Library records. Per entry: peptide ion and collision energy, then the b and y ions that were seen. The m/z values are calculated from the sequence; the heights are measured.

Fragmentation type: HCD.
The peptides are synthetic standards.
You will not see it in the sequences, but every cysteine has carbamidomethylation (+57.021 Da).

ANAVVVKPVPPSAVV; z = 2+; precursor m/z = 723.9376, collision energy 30
(118.086, 2) "y1"
(186.087, 41) "b2"
(217.155, 28) "y2"
(257.124, 86) "b3"
(288.192, 2) "y3"
(356.193, 64) "b4"
(455.261, 43) "b5"
(472.277, 6) "y5"
(488.303, 11) "b10++"
(536.829, 4) "b11++"
(554.330, 22) "b6"
(569.329, 100) "y6"
(580.345, 10) "b12++"
(615.864, 8) "b13++"
(665.398, 2) "b14++"
(682.425, 3) "b7"
(765.451, 8) "y8"
(779.477, 4) "b8"
(878.546, 55) "b9"
(893.545, 16) "y9"
(975.599, 8) "b10"
(992.614, 18) "y10"
(1091.682, 24) "y11"
(1159.683, 4) "b12"
(1190.751, 7) "y12"
(1230.720, 26) "b13"
(1261.788, 2) "y13"
(1329.789, 1) "b14"

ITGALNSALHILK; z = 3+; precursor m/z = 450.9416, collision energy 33
(147.113, 34) "y1"
(187.144, 86) "y3++"
(215.139, 40) "b2"
(255.674, 1) "y4++"
(260.197, 33) "y2"
(343.198, 10) "b4"
(373.281, 24) "y3"
(391.250, 5) "y7++"
(448.272, 11) "y8++"
(456.282, 2) "b5"
(504.814, 15) "y9++"
(510.340, 43) "y4"
(540.332, 10) "y10++"
(568.843, 9) "y11++"
(570.325, 2) "b6"
(623.424, 36) "y5"
(694.461, 32) "y6"
(781.493, 61) "y7"
(895.536, 100) "y8"
(978.537, 3) "b10"
(1008.620, 21) "y9"
(1091.621, 2) "b11"

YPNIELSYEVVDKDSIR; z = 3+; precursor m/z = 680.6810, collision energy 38
(175.119, 39) "y1"
(261.123, 19) "b2"
(288.203, 5) "y2"
(309.682, 8) "y5++"
(367.196, 8) "y6++"
(375.166, 17) "b3"
(375.235, 74) "y3"
(416.730, 11) "y7++"
(466.264, 9) "y8++"
(488.250, 7) "b4"
(490.262, 39) "y4"
(530.785, 6) "y9++"
(612.317, 13) "y10++"
(617.293, 9) "b5"
(618.357, 96) "y5"
(655.833, 14) "y11++"
(712.375, 12) "y12++"
(730.377, 7) "b6"
(733.384, 100) "y6"
(776.896, 10) "y13++"
(817.409, 8) "b7"
(832.452, 89) "y7"
(833.438, 29) "y14++"
(890.460, 2) "y15++"
(931.521, 58) "y8"
(980.472, 2) "b8"
(1060.563, 38) "y9"
(1109.515, 4) "b9"
(1223.627, 19) "y10"
(1310.659, 31) "y11"
(1423.743, 12) "y12"
(1552.785, 7) "y13"

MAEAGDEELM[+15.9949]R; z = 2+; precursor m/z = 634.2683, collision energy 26
(175.119, 9) "y1"
(203.085, 60) "b2"
(322.154, 10) "y2"
(332.127, 60) "b3"
(403.165, 24) "b4"
(433.190, 4) "y7++"
(435.238, 16) "y3"
(460.186, 3) "b5"
(468.708, 6) "y8++"
(533.229, 15) "y9++"
(564.281, 18) "y4"
(568.748, 12) "y10++"
(575.213, 5) "b6"
(693.324, 25) "y5"
(808.351, 23) "y6"
(865.372, 100) "y7"
(936.409, 82) "y8"
(946.382, 2) "b9"
(1065.452, 47) "y9"
(1136.489, 16) "y10"

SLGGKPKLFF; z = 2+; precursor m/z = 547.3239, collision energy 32
(166.086, 28) "y1"
(201.123, 57) "b2"
(258.145, 8) "b3"
(313.155, 47) "y2"
(315.166, 5) "b4"
(390.244, 1) "y6++"
(391.250, 3) "b8++"
(418.755, 2) "y7++"
(426.239, 3) "y3"
(443.261, 8) "b5"
(447.266, 48) "y8++"
(464.784, 10) "b9++"
(503.808, 24) "y9++"
(540.314, 2) "b6"
(554.334, 4) "y4"
(651.386, 75) "y5"
(668.409, 8) "b7"
(779.481, 7) "y6"
(781.493, 30) "b8"
(836.503, 9) "y7"
(893.524, 100) "y8"
(928.561, 8) "b9"

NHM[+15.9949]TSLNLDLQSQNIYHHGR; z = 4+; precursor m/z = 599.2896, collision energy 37
(175.119, 31) "y1"
(232.140, 43) "y2"
(252.109, 50) "b2"
(294.116, 8) "b5++"
(369.199, 77) "y3"
(399.145, 29) "b3"
(448.728, 12) "y7++"
(464.221, 10) "b8++"
(500.192, 28) "b4"
(506.258, 65) "y4"
(556.273, 49) "y9++"
(587.224, 37) "b5"
(620.302, 22) "y10++"
(669.322, 100) "y5"
(676.845, 23) "y11++"
(700.308, 20) "b6"
(734.358, 23) "y12++"
(782.406, 37) "y6"
(814.351, 54) "b7"
(896.449, 48) "y7"
(1024.507, 17) "y8"
(1042.462, 13) "b9"
(1111.539, 32) "y9"

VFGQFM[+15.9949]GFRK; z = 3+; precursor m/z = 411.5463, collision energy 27
(147.113, 3) "y1"
(247.144, 9) "b2"
(303.214, 4) "y2"
(327.673, 2) "y5++"
(401.207, 17) "y6++"
(450.282, 2) "y3"
(465.237, 8) "y7++"
(493.747, 100) "y8++"
(507.304, 22) "y4"
(567.282, 83) "y9++"
(654.339, 11) "y5"
(801.408, 18) "y6"
(929.466, 1) "y7"
(986.488, 2) "y8"